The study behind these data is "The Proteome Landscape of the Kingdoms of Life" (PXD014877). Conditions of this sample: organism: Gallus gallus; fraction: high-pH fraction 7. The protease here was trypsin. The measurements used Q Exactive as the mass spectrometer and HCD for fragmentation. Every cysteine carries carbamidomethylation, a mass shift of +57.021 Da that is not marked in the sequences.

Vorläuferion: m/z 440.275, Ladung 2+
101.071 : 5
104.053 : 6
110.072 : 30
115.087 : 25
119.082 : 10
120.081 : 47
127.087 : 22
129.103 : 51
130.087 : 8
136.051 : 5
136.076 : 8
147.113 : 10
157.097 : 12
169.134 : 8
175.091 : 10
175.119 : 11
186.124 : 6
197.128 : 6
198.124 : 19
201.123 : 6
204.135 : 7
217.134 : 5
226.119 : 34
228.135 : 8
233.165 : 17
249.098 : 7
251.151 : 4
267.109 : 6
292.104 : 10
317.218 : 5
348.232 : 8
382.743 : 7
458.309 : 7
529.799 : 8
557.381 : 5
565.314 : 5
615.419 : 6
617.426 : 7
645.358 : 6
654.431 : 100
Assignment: PQPVLLGR
Probability: 0.95
Modified residues: none | Monoisotopic mass: 878.5338 Da | Intensity explained: 32% | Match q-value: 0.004 | Protein match: Histone-lysine N-methyltransferase 2D (KMT2D, A0A8V0ZTY1) | Location: 4307-4314 | Protein's organism: Gallus gallus | Residues the ladder does not order: P1-Q2, L5-G7
Labelled peaks: 175.119 y1, 458.309 y4, 557.381 y5, 654.431 y6, 226.119 b2, 198.124 a2, 101.071 immonium Q